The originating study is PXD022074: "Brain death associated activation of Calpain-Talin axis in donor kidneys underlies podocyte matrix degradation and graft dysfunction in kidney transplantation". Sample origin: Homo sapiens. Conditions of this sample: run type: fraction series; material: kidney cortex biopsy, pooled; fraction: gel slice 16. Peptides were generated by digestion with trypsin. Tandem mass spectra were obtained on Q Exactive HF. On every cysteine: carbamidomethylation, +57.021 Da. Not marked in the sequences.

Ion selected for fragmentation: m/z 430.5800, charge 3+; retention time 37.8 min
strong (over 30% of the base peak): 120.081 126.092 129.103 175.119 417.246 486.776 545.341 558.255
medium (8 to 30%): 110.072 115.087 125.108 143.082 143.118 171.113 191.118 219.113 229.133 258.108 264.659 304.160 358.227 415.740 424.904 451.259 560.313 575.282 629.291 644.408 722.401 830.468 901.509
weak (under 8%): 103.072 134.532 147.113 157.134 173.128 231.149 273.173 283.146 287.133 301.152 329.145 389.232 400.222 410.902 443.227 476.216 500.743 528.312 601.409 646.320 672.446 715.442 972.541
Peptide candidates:
1. (ac)-KFAADAVKLER (good, 90%)
Mods: acetylation on the N-terminus
Formula: C58H96N16O17
Calculated mass: 1288.7139 Da
Explained intensity: 73%
Bonds covered: 10 of 10
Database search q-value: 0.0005
Measured neutral mass: 1288.718 Da
Fragment annotation: internal AA-CO (115.087) | imm F (120.081) | internal AA (143.082) | a1 (143.118) | b1 (171.113) | y1 (175.119) | internal FA-CO (191.118) | internal FA (219.113) | internal AAD (258.108) | y4-NH3++ (264.659) | y4++ (273.173) | y2-NH3 (287.133) | b2-NH3 (301.152) | y2 (304.160) | internal AADA (329.145) | y6++ (358.227) | y3-NH3 (400.222) | y7++ (415.740) | y3 (417.246) | prec-NH3+++ (424.904) | b4-NH3 (443.227) | y8++ (451.259) | y9++ (486.776) | y4-NH3 (528.312) | y4 (545.341) | b5-NH3 (558.255) | y10++ (560.313) | b5 (575.282) | b6-NH3 (629.291) | y5 (644.408) | b6 (646.320) | y6 (715.442) | y7 (830.468) | y8 (901.509) | y9 (972.541)